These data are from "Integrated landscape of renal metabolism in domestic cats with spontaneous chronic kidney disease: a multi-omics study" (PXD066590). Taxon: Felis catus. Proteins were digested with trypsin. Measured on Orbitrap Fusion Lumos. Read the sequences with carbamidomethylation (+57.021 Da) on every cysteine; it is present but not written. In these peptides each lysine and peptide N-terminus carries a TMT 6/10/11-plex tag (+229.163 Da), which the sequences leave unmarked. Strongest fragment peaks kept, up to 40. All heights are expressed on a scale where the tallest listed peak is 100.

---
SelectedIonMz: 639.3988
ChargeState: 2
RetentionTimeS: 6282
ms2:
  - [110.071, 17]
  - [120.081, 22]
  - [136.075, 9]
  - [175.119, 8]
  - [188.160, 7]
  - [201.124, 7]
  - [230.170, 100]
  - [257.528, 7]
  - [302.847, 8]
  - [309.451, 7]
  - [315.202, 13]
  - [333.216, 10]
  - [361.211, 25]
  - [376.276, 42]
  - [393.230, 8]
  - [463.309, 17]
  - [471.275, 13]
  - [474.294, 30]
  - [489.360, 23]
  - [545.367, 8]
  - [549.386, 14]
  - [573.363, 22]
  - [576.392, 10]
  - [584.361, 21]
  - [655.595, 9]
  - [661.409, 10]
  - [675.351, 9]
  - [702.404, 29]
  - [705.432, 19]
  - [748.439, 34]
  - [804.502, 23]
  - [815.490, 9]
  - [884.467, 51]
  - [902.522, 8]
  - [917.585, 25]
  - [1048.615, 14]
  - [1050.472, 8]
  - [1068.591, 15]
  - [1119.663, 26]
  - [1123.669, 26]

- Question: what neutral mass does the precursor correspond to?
  1276.783 Da. Working: subtract the proton mass 1.00728 from the m/z, then multiply by 2.

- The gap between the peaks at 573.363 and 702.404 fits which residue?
  Between the peaks lies a gap of 129.041, matching glutamate (E), for which the residue mass is 129.043.

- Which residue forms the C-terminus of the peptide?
  That is lysine (K).

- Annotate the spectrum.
  y1 376.276
y2 463.309
y3 576.392
y4 705.432
y5 804.502
y6 917.585
b1 361.211
b2 474.294
b3 573.363
b4 702.404
b5 815.490
b6 902.522
a1 333.216
a3 545.367
cleaved tag 230.170

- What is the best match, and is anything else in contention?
  1) MLVELSK: 0.99